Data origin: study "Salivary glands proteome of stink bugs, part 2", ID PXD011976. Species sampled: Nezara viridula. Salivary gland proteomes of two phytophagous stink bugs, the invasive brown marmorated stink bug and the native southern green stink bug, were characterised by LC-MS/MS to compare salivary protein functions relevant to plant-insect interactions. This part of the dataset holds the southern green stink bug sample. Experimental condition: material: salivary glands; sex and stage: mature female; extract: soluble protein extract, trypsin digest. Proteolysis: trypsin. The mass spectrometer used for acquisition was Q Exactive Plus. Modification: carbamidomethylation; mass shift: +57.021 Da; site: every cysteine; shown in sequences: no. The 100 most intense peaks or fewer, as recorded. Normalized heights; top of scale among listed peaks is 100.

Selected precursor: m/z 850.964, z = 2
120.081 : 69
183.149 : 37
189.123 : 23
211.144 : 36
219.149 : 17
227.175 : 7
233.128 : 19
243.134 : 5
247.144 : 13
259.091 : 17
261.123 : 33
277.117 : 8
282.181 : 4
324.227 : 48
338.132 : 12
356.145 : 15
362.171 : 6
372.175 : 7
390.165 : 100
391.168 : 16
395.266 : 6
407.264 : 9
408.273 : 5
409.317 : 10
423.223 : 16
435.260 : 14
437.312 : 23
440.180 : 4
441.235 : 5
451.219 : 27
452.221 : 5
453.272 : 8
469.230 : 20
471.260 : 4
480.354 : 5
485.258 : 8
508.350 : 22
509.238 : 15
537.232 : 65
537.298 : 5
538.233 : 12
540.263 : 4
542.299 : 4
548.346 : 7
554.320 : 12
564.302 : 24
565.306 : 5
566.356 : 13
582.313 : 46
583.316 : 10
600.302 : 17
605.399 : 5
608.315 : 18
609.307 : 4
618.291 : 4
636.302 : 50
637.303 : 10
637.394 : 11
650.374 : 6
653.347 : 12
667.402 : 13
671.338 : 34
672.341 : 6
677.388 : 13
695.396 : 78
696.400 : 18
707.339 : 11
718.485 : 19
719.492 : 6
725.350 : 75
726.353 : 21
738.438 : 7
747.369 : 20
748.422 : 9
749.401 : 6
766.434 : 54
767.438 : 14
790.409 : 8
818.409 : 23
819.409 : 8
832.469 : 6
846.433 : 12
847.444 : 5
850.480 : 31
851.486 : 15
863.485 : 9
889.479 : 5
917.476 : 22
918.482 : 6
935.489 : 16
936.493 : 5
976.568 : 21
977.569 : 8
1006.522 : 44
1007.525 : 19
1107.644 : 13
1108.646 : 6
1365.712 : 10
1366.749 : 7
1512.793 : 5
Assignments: F immonium (120.081); y2 (189.123); b2 (259.091); int. LAP (282.181); int. PIL (324.227); b3-18 (338.132); b3 (356.145); int. PYE (390.165); int. PYE iso1 (391.168); int. LLAP (395.266); int. PILL (437.312); int. YEF (440.180); a4 (441.235); b4-18 (451.219); b4-18 iso1 (452.221); int. EPIL (453.272); b4 (469.230); int. PIPY (471.260); int. PILLA (508.350); int. PYEF (537.232); int. PYEF iso1 (538.233); a5 (554.320); b5-18 (564.302); b5-18 iso1 (565.306); b5 (582.313); b5 iso1 (583.316); int. PIPYE (600.302); int. PILLAP (605.399); int. PYEFV (636.302); int. PYEFV iso1 (637.303); a6 (667.402); b6-18 (677.388); b6 (695.396); b6 iso1 (696.400); y6-18 (707.339); y6 (725.350); y6 iso1 (726.353); a7 (738.438); int. PIPYEF (747.369); b7-18 (748.422); b7 (766.434); b7 iso1 (767.438); b8 (863.485); y8-18 (917.476); y8-18 iso1 (918.482); y8 (935.489); y8 iso1 (936.493); b9 (976.568); b9 iso1 (977.569); y9 (1006.522); y9 iso1 (1007.525); b12 (1365.712); b13 (1512.793)
Top candidate: EEPILLAPIPYEFVA
Confidence in the match: 99%
Share of listed intensity explained: 68%
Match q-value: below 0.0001
From protein: Large ribosomal subunit protein eL21 (NEZAVI_LOCUS5295, A0A9P0H4K8)
Location: 145-159
Protein's organism: Nezara viridula